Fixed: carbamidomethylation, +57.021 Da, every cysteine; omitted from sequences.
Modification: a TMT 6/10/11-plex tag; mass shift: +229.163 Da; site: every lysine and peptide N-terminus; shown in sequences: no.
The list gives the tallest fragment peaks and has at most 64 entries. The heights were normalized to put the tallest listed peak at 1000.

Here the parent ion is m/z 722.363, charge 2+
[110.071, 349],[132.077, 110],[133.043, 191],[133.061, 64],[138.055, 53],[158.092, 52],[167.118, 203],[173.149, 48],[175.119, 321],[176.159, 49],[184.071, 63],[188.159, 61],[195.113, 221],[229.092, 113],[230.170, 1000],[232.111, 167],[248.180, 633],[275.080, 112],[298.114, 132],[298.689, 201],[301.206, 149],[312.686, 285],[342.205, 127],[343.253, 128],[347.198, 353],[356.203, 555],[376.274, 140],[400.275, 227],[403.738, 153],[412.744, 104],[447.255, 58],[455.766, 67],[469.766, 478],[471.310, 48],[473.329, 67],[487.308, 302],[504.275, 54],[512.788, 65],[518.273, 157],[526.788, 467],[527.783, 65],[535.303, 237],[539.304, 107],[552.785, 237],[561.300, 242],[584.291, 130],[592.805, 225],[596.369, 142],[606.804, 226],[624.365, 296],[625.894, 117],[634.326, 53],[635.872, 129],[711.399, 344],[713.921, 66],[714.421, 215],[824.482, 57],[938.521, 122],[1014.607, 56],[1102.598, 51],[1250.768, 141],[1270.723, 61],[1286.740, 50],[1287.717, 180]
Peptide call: AVSHSLNNCVN
Match probability: 99%
Other candidates: none
Mods: only the fixed ones | Elemental formula: C56[13C]4H99N18[15N]O20S | Calculated monoisotopic mass: 1442.7139 Da | Intensity explained: 49% | Protein: Talin 2a (TLN2, A0A669DSP6) | Position in protein: 1213-1223 | Protein's organism: Oreochromis niloticus | Precursor neutral mass: 1442.711 Da | Cleavage: one end was not made by the enzyme | Stretches of unproven order: none
Fragment matches: 110.071 imm H, 133.043 imm C(cam), 133.061 y_1, 230.170 tag ion, 301.206 b_1, 347.198 b_5-H2O++, 356.203 b_5++, 400.275 b_2, 403.738 b_6-H2O++, 412.744 b_6++, 469.766 b_7++, 487.308 b_3, 518.273 b_8-NH3++, 526.788 b_8++, 596.369 a_4, 606.804 b_9++, 624.365 b_4, 711.399 b_5, 824.482 b_6, 938.521 b_7

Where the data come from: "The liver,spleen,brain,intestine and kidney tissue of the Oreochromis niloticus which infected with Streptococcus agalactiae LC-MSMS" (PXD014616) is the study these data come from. Source species: Oreochromis niloticus niloticus. Sample details: fraction: 10. Proteins were cut into peptides with trypsin. Spectra were acquired by HCD fragmentation; the instrument was Q Exactive.